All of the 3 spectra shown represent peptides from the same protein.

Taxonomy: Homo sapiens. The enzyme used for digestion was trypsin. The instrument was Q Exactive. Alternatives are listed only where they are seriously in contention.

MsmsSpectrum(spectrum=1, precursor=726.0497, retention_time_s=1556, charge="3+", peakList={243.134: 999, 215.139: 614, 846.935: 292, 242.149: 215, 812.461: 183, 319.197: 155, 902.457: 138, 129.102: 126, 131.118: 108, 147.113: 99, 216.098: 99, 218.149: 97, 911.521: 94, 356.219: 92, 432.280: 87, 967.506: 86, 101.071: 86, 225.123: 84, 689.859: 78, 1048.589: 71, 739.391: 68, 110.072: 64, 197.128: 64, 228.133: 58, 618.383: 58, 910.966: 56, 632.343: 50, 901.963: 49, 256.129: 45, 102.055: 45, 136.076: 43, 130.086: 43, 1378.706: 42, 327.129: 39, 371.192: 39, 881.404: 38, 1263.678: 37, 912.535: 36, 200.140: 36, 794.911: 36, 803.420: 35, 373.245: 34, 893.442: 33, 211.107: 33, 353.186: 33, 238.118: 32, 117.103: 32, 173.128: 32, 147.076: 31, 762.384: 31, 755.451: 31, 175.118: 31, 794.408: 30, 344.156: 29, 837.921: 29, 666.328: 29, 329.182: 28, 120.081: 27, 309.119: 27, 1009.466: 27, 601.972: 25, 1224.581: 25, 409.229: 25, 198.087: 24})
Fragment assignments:
147.113 y1+
218.149 y2+
319.197 y3+
432.280 y4+
618.383 y6+
812.461 y8+
1048.589 y10+
1263.678 y12+
632.343 y12++
1378.706 y13+
689.859 y13++
739.391 y14++
803.420 y15++
846.935 y16++
910.966 y17++
967.506 y18++
243.134 b2+
356.219 b3+
129.102 y1-H2O+
130.086 y1-NH3+
200.140 y2-H2O+
794.408 y15-H2O++
794.911 y15-NH3++
901.963 y17-H2O++
902.457 y17-NH3++
225.123 b2-H2O+
215.139 a2+
198.087 int(QS-H2O)
216.098 int(QS)
228.133 int(QV)
242.149 int(IQ)
329.182 int(IQS)
344.156 int(QSQ)
371.192 int(EIQ)
101.071 imm Q
102.055 imm E
110.072 imm H
ID: LEIQSQVDSQHVGHSVLTAK, 0.99

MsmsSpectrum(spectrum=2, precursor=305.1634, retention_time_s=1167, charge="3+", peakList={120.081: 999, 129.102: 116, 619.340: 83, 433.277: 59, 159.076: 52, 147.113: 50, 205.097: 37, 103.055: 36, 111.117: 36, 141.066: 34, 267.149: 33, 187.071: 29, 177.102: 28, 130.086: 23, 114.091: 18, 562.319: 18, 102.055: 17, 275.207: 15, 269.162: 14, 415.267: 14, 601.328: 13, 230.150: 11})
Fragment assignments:
147.113 y1+
275.207 y2+
433.277 y4+
562.319 y5+
619.340 y6+
129.102 y1-H2O+
130.086 y1-NH3+
415.267 y4-H2O+
601.328 y6-H2O+
267.149 a2+
141.066 int(GT-H2O)
159.076 int(GT)
177.102 int(FG-CO)
187.071 int(GE)
205.097 int(FG)
230.150 int(TK)
102.055 imm E
120.081 imm F
ID: FFGEGTKK, 0.99

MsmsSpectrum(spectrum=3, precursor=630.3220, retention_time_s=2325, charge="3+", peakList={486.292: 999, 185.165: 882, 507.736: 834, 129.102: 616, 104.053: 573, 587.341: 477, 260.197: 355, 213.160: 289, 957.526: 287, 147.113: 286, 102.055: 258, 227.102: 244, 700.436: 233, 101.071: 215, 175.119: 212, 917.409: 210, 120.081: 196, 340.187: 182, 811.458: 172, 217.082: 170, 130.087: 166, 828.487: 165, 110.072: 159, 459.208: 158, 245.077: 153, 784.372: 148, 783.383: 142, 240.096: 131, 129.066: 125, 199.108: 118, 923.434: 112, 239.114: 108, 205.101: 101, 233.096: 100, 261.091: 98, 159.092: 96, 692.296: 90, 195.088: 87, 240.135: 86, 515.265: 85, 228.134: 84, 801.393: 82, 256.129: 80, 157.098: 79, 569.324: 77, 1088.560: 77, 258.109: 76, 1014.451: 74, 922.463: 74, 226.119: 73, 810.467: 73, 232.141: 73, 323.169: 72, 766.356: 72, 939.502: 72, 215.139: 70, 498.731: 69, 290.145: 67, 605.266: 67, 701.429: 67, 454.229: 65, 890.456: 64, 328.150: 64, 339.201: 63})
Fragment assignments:
147.113 y1+
260.197 y2+
486.292 y4+
587.341 y5+
828.487 y7+
957.526 y8+
1088.560 y9+
213.160 b2+
515.265 b5+
801.393 b8+
129.102 y1-H2O+
130.087 y1-NH3+
569.324 y5-H2O+
810.467 y7-H2O+
811.458 y7-NH3+
783.383 b8-H2O+
784.372 b8-NH3+
185.165 a2+
199.108 int(TP)
205.101 int(TM-CO)
215.139 int(LT)
227.102 int(PE)
233.096 int(TM)
240.096 int(EQ-H2O)
258.109 int(EQ)
261.091 int(ME)
328.150 int(TPE)
340.187 int(PEL)
101.071 imm Q
102.055 imm E
104.053 imm M
ID: VIGNMGQTMEQLTPELK, 0.99

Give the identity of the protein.
Apolipoprotein B-100 (APOB, P04114).